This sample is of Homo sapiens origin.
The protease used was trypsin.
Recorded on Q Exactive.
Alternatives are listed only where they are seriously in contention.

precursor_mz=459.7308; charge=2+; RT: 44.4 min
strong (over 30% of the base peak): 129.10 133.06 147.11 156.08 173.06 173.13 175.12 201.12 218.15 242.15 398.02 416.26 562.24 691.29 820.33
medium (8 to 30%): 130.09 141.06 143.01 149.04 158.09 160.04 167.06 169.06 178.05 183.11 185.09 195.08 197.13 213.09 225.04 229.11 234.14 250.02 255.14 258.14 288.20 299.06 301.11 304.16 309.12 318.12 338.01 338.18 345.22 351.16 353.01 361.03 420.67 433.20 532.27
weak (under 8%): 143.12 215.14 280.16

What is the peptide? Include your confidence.
KVEEEER (confidence 99%)

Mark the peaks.
158.09 (y1-17); 175.12 (y1); 304.16 (y2); 433.20 (y3); 562.24 (y4); 691.29 (y5)